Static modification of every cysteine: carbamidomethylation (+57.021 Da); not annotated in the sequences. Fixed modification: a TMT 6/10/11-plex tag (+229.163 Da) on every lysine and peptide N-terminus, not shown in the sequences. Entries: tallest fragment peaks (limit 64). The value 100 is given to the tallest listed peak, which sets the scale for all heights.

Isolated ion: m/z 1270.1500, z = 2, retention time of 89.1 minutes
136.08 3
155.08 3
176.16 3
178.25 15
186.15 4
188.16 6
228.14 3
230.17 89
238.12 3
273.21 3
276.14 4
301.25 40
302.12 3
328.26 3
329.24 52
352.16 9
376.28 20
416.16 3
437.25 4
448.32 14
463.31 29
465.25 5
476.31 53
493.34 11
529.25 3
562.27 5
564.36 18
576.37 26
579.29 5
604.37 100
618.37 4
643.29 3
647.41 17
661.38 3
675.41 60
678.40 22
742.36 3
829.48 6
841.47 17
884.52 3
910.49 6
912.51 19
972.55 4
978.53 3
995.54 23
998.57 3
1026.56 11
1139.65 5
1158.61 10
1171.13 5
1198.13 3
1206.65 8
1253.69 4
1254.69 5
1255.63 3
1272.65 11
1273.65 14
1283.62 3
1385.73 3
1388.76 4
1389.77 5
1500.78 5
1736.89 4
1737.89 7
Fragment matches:
- 376.28: y1+ +K
- 463.31: y2+ +S
- 564.36: y3+ +T
- 678.40: y4+ +N
- 841.47: y5+ +Y
- 912.51: y6+ +A
- 329.24: b1+ +V
- 476.31: b2+ +F
- 604.37: b3+ +Q
- 675.41: b4+ +A
- 829.48: b6+ +PG
- 661.38: y4-NH3+
- 995.54: y7-CH4SO+
- 1158.61: y8-CH4SO+
- 1272.65: y9-CH4SO+
- 1385.73: y10-CH4SO+
- 1026.56: b8-CH4SO+
- 1139.65: b9-CH4SO+
- 1253.69: b10-CH4SO+
- 301.25: a1+
- 448.32: a2+
- 576.37: a3+
- 647.41: a4+
- 155.08: int(PG)
- 228.14: int(NI)
- 276.14: int(FQ)
- 302.12: int(PGM[+15.9949])
- 416.16: int(PGM[+15.9949]N)
- 529.25: int(PGM[+15.9949]NI)
- 643.29: int(PGM[+15.9949]NIN)
- 136.08: imm(Y)
- 230.17: intact tag
- 1254.69: b10-CH4SO+ M+1
- 1273.65: y9-CH4SO+ M+1
Shortlist: {"VFQAPGM[+15.9949]NINYM[+15.9949]AYNTSK": "99%"}
PTMs: oxidation on M7 and oxidation on M12
Precursor error: +7.9 ppm
Intensity explained: 83%
Taxon: Desulfitobacterium hafniense
Neutral mass: 2538.285 Da
Residues whose order the peaks leave open: P5-G6, M7-M12

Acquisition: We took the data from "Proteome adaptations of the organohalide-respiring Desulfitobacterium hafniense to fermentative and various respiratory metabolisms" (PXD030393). The biological material was derived from Desulfitobacterium hafniense DCB-2. The protease used was trypsin. Measured on Orbitrap Fusion Lumos (HCD).